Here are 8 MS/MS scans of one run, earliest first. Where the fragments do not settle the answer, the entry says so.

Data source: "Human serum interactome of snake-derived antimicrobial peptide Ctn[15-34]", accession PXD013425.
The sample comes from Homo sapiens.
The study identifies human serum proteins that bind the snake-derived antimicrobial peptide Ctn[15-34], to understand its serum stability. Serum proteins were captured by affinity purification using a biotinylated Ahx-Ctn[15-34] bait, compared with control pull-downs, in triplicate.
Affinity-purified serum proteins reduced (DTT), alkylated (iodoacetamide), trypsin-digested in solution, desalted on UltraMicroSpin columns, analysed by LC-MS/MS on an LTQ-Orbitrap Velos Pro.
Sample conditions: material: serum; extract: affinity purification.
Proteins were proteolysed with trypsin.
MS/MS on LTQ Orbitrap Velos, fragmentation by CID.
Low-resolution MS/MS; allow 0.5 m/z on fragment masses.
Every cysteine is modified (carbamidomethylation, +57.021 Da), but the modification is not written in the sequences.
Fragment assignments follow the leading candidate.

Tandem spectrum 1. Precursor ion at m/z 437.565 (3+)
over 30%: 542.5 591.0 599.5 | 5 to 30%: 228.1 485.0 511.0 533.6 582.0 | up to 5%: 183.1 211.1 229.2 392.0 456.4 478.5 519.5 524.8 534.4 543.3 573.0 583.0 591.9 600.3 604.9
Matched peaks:
mz,ion
211.1,b2-NH3+
228.1,b2+
392.0,y6++
456.4,y7++
485.0,y8++
542.5,y9++
599.5,y10++
Call: LNN[+0.9840]GEITQHRK
Estimated confidence: probable, 95%

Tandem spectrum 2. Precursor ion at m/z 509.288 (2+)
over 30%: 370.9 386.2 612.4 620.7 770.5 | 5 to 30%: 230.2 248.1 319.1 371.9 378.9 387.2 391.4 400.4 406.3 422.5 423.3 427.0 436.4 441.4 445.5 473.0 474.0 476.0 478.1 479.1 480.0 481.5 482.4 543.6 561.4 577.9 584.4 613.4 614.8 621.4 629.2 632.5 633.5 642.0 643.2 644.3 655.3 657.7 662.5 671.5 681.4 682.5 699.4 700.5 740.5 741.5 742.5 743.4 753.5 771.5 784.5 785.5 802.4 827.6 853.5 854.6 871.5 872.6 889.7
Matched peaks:
mz,ion
230.2,y2-H2O+
248.1,y2+
319.1,y3+
386.2,b3+
387.2,b3+ isotope
406.3,y4+
584.4,a5+
612.4,b5+
613.4,b5+ isotope
632.5,y6+
633.5,y6+ isotope
671.5,a6+
681.4,b6-H2O+
699.4,b6+
700.5,b6+ isotope
742.5,a7+
753.5,b7-NH3+
770.5,b7+
771.5,b7+ isotope
853.5,b8-H2O+
871.5,b8+
872.6,b8+ isotope
Call: RNDLISATK
Estimated confidence: secure, 99%

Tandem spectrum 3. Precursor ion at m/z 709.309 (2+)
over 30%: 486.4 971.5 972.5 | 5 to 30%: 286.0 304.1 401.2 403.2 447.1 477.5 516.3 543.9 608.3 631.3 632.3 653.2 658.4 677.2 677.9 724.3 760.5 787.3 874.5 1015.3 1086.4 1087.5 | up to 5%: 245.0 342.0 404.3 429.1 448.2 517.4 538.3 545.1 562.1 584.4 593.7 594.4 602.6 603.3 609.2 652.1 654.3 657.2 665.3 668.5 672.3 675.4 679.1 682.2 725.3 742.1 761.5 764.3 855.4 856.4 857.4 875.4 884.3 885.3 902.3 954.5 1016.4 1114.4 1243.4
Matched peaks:
mz,ion
304.1,a3+ or y2+
403.2,y3+
404.3,y3+ isotope
429.1,b4-H2O+
447.1,b4+
448.2,b4+ isotope
486.4,y8++
516.3,y4+
517.4,y4+ isotope
543.9,y9++
608.3,y10++
631.3,y5+
632.3,y5+ isotope
760.5,y6+
761.5,y6+ isotope
787.3,b7+
856.4,y7-H2O+
874.5,y7+
875.4,y7+ isotope
884.3,b8-H2O+
902.3,b8+
954.5,y8-NH3+
971.5,y8+
972.5,y8+ isotope
1015.3,b9+
1016.4,b9+ isotope
1086.4,y9+
1087.5,y9+ isotope
1114.4,b10+
1243.4,b11+
Call: [+27.9949]-SSEDPNEDIVER
Estimated confidence: uncertain, 50%
Not ruled out: S[+27.9949]SEDPNEDIVER [outside chance, 20%]; SS[+27.9949]EDPNEDIVER [outside chance, 20%]
The fragments leave the site open.

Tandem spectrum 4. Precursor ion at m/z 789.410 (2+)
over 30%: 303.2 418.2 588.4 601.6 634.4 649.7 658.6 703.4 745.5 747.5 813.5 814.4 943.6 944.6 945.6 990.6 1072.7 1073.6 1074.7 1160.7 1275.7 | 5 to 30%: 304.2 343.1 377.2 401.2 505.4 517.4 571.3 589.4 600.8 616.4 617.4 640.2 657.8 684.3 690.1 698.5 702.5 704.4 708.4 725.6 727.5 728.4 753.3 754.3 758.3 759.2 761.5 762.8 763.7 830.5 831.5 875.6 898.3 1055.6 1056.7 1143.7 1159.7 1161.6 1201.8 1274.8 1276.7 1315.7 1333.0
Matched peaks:
mz,ion
303.2,y3+
377.2,b3+
418.2,y4+
505.4,b4+
517.4,y5+
571.3,y6-NH3+
588.4,y6+
589.4,y6+ isotope
601.6,y11++
616.4,b5-H2O+
634.4,b5+
658.6,y12++
703.4,y7+
704.4,y7+ isotope
747.5,b6+
831.5,y8+
875.6,b7+
944.6,y9+
945.6,y9+ isotope
990.6,b8+
1055.6,y10-H2O+
1056.7,y10-H2O+ isotope
1073.6,y10+
1074.7,y10+ isotope
1143.7,b10-NH3+
1160.7,b10+
1161.6,b10+ isotope
1201.8,y11+
1275.7,b11+
1276.7,b11+ isotope
1315.7,y12+
Call: YVNKEIQN[+0.9840]AVN[+0.9840]GVK
Estimated confidence: secure, 98%

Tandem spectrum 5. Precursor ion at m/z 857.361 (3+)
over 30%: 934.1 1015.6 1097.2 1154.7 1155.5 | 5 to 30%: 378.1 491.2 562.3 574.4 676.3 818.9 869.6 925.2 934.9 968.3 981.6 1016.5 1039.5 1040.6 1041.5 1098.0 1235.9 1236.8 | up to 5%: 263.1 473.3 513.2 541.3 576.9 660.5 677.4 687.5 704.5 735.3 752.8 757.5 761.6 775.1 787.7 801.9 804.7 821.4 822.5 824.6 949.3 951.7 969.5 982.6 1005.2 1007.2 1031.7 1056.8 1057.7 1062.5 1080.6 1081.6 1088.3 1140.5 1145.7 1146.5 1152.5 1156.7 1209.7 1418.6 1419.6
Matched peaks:
mz,ion
263.1,b2+
378.1,b3+
473.3,y4-H2O+
491.2,y4+
513.2,a4+
541.3,b4+
562.3,y5+
576.9,y10++
676.3,y6+
677.4,y6+ isotope
801.9,b13++
818.9,y14++
821.4,y7-H2O+
934.1,y16++
968.3,y8+
969.5,y8+ isotope
1015.6,y17++
1039.5,y9+
1040.6,b17++
1097.2,y18++
1152.5,y10+
1154.7,y19++
1235.9,y20++
1418.6,b11+
1419.6,b11+ isotope
Call: VYDYYETDEFAIAEYNAPCSK, carrying a sodium ion in place of a proton (+21.982 Da) at an undetermined site
Estimated confidence: probable, 90%

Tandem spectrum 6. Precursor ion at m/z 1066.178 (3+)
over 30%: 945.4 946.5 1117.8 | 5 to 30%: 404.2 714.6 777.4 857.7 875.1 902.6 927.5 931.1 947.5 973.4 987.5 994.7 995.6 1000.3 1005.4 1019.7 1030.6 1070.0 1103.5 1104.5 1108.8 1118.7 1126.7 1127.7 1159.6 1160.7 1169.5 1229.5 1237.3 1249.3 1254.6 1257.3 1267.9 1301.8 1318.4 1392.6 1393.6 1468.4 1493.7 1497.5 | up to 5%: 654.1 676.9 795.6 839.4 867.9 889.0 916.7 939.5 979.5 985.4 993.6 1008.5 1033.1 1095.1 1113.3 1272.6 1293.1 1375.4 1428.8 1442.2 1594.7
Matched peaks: no ion series assigned
Call: no confident match

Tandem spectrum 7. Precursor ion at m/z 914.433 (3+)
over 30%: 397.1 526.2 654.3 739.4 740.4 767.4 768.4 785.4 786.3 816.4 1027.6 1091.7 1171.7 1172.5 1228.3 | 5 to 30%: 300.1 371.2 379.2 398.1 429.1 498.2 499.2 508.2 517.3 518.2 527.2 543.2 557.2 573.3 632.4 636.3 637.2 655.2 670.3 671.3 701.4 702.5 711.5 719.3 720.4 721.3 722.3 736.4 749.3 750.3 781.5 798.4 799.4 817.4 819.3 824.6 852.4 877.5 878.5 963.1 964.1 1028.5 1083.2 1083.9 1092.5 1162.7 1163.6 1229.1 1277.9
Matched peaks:
mz,ion
670.3,b6-NH3+
711.5,y12++
719.3,y6-NH3+
720.4,y6-NH3+ isotope
736.4,y6+
781.5,y19+++
798.4,b7-H2O+
816.4,b7+
819.3,y20+++
824.6,y14++
852.4,y21+++
963.1,y16++
1027.6,y17++
1091.7,y18++
1162.7,y19-H2O++
1171.7,y19++
1228.3,y20++
1277.9,y21++
Call: VSVLCQENYLIQEGEEITCKDGR picked at isotope +1
Estimated confidence: uncertain, 50%
Not ruled out: VSVLCQ[+0.9840]ENYLIQEGEEITCKDGR [outside chance, 15%]; VSVLCQENYLIQ[+0.9840]EGEEITCKDGR [outside chance, 5%]

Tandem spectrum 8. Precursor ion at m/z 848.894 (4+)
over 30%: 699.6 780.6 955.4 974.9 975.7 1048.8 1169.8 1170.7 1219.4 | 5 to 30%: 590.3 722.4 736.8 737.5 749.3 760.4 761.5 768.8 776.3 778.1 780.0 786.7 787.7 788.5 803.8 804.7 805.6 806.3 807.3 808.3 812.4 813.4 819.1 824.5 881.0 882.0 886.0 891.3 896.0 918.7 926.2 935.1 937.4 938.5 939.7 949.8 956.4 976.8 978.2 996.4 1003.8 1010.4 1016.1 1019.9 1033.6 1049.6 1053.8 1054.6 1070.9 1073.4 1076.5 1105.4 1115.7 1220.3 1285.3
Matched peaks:
mz,ion
590.3,y5+
737.5,y6+
780.6,b20+++
824.5,y7+
918.7,b16++
938.5,y8-NH3+
955.4,y8+
956.4,y8+ isotope
1054.6,y9+
1076.5,y18-H2O++
1285.3,b22++
Call: GRFPLYN[+0.9840]LGFGHNVDFNFLEVMSM[+15.9949]ENN[+0.9840]GR
Estimated confidence: outside chance, 25%
Not ruled out: GRFPLYNLGFGHN[+0.9840]VDFNFLEVMSM[+15.9949]ENN[+0.9840]GR [outside chance, 25%]; GRFPLYNLGFGHNVDFN[+0.9840]FLEVMSM[+15.9949]ENN[+0.9840]GR [outside chance, 15%]; GRFPLYN[+0.9840]LGFGHNVDFNFLEVMSM[+15.9949]EN[+0.9840]NGR [outside chance, 5%]
The fragments leave the site open.